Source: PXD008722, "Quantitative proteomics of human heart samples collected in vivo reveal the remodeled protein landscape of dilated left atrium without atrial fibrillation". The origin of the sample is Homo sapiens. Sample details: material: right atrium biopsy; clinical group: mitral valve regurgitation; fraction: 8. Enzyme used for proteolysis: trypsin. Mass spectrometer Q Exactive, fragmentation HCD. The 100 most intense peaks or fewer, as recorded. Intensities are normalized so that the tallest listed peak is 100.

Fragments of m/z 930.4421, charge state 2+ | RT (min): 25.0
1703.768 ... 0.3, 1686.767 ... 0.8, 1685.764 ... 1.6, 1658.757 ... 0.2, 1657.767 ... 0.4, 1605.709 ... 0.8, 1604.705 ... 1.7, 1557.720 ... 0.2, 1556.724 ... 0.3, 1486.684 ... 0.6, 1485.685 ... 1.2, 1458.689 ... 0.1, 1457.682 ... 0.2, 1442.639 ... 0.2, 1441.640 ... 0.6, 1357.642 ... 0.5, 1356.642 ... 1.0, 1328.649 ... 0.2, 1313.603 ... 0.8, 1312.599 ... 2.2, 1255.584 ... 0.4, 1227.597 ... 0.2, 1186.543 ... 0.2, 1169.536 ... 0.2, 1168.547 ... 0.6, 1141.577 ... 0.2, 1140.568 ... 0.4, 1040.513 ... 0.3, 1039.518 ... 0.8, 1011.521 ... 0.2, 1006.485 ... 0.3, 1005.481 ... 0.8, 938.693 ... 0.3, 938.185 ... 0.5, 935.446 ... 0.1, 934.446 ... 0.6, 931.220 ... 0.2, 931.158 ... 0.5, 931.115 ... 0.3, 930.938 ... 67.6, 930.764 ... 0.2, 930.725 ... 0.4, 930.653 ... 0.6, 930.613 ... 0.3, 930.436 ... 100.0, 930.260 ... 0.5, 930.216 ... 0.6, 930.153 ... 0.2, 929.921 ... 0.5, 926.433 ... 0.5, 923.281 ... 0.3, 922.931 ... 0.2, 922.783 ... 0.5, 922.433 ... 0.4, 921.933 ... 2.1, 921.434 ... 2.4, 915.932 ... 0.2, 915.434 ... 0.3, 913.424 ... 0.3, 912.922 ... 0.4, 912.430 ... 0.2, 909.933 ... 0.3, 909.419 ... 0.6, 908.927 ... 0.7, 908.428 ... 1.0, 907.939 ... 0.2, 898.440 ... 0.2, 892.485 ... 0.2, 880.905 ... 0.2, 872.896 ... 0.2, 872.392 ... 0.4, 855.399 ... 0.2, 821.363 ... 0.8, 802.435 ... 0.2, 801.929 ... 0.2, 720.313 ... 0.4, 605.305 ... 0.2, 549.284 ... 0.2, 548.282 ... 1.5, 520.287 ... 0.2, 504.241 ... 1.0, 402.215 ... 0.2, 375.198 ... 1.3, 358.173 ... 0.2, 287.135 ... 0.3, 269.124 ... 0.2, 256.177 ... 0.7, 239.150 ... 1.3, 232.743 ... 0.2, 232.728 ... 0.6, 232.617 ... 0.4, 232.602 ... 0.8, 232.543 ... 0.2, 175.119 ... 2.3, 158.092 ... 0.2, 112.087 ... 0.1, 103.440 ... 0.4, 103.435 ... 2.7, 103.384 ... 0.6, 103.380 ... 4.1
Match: VRYEGSYALTSEEAER
Estimated probability: 0.99
Molecular formula: C79H122N22O30 | Calculated mass: 1858.8697 Da | Matched intensity: 61% | Species: Homo sapiens | Observed mass: 1858.870 Da | Stretches of unproven order: none
Assigned peaks: p²⁺ at 930.436, p-H2O²⁺ at 921.434, y1 at 175.119, y12 at 1312.599, p-H2O²⁺+i at 921.933, y14 at 1604.705, b15 at 1685.764, b4 at 548.282, b2-NH3 at 239.150, y3 at 375.198, b13 at 1485.685, b12 at 1356.642, b8-H2O at 908.428, y4 at 504.241, b15+i at 1686.767, y12+i at 1313.603, b9 at 1039.518, y9 at 1005.481, y14+i at 1605.709, y7 at 821.363, b2 at 256.177, y13 at 1441.640, y8 at 934.446, y10 at 1168.547, b13+i at 1486.684, b8 at 926.433, b12+i at 1357.642, b10 at 1140.568, y6 at 720.313, p-H2O²⁺+2i at 922.433, y15-NH3²⁺ at 872.392, a15 at 1657.767, y11 at 1255.584, b14 at 1556.724, y2-NH3 at 287.135, y9+i at 1006.485, b9+i at 1040.513, b4+i at 549.284, y15-NH3²⁺+i at 872.896, b7 at 855.399, y3-NH3 at 358.173, y1-NH3 at 158.092, a12 at 1328.649, p-H2O²⁺+3i at 922.931, a13 at 1457.682, y13+i at 1442.639, b11 at 1227.597, y15²⁺ at 880.905, b14+i at 1557.720, b3-NH3 at 402.215, b10+i at 1141.577, b5 at 605.305, a15+i at 1658.757, a9 at 1011.521, a8 at 898.440, a4 at 520.287, R-NH3 immonium at 112.087, a13+i at 1458.689, y8+i at 935.446